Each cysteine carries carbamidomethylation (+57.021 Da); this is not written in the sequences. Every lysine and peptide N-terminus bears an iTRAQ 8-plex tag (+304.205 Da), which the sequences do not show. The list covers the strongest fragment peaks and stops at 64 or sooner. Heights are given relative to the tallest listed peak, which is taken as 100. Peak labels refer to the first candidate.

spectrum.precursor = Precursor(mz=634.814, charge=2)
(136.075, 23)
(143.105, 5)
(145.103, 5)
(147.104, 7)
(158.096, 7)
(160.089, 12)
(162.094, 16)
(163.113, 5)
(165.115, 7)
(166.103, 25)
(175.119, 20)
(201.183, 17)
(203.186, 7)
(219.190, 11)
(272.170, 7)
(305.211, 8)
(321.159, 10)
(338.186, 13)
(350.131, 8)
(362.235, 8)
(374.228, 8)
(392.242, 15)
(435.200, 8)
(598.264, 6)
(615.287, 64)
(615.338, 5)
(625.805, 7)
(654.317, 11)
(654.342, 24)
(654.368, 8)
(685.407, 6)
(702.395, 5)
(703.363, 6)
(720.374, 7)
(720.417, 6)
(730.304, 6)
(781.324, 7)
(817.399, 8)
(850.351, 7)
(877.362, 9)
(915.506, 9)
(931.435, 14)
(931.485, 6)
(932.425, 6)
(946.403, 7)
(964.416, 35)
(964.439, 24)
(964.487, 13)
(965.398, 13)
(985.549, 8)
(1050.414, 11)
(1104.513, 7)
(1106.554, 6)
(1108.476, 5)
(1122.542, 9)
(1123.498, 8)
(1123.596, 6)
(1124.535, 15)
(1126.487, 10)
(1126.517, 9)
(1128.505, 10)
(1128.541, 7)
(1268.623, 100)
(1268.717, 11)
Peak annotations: 175.119 -> y1 +R | 338.186 -> y2 +Y | 615.287 -> y4 +YN | 730.304 -> y5 +D | 392.242 -> b1 +S | 654.342 -> b3 +FD | 817.399 -> b4 +Y | 931.435 -> b5 +N | 321.159 -> y2-NH3 | 435.200 -> y3-NH3 | 598.264 -> y4-NH3 | 625.805 -> precursor-H2O 2+ | 1268.623 -> precursor | 136.075 -> imm(Y) | 305.211 -> cleaved tag
Shortlist:
  SFDYNYR - very high, 99%
Modifications: only the fixed ones; Monoisotopic mass: 1267.6140 Da; Explained intensity: 41%; Bonds covered: 6 of 6; Organism: Felis catus; Observed mass: 1267.613 Da; Stretches of unproven order: none

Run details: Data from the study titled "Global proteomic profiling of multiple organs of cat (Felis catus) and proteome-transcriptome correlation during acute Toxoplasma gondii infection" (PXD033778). The sample comes from Felis catus. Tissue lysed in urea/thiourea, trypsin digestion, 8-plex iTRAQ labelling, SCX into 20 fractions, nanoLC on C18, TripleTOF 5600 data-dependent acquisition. Conditions of this sample: time: 7 days post-infection. Digestion enzyme: trypsin. Mass spectrometer: TripleTOF 5600.